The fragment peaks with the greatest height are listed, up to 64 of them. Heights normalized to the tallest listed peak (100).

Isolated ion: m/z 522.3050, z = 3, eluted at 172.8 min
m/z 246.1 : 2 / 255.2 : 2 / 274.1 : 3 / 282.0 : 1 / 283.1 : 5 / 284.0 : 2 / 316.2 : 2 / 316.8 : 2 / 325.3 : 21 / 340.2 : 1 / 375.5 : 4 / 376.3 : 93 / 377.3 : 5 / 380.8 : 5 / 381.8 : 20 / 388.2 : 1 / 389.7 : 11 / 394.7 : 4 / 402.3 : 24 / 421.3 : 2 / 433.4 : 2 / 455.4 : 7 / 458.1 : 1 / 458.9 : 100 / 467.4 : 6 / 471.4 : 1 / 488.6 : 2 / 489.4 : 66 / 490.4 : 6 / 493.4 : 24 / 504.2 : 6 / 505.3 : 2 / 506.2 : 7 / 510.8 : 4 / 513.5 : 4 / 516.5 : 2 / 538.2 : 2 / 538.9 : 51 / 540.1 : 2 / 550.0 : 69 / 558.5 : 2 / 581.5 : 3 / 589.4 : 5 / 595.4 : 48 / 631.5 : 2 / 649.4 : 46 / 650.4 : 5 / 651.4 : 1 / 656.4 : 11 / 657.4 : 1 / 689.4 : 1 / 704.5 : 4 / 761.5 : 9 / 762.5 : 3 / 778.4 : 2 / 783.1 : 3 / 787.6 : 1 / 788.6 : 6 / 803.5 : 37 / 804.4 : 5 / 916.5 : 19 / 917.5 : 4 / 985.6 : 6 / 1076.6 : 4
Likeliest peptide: [TMT6plex]-TPPMFLC[Carbamidomethyl]IK[TMT6plex] (very high)
Molecular formula: C67[13C]8H123N13[15N]2O16S2 | Calculated monoisotopic mass: 1563.8923 Da | Matched intensity: 71% | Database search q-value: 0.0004 | Source protein: Nuclear receptor coactivator 7 (NCOA7, Q8NI08) | Position in protein: 654-662 | Species: Homo sapiens | Residues whose order the peaks leave open: T1-M4
Assigned peaks:
376.3,y(1)
489.4,y(2)
649.4,y(3)
325.3,y(3)^2+
381.8,y(4)^2+
455.4,y(5)^2+
656.4,b(4)
803.5,b(5)
402.3,b(5)^2+
916.5,b(6)
458.9,b(6)^2+
1076.6,b(7)
538.9,b(7)^2+
595.4,b(8)^2+
377.3,y(1) isotope
490.4,y(2) isotope
650.4,y(3) isotope
657.4,b(4) isotope
804.4,b(5) isotope
917.5,b(6) isotope

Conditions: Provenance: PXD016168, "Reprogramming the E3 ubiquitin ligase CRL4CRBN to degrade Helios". The sample analysed here came from Homo sapiens. The sample: run type: fraction series; strain: Jurkat; material: cells; health: T-cell acute lymphoblastic leukemia cell line; time: 4 hours; tmt channels: vehicle (DMSO) x3, ALV1 1 µM, ALV2 1 µM; fraction: 16. The protease used was trypsin. Mass spectrometer: Orbitrap Fusion Lumos. Fragmentation method: CID. Expect fragment mass errors of up to 0.5 m/z.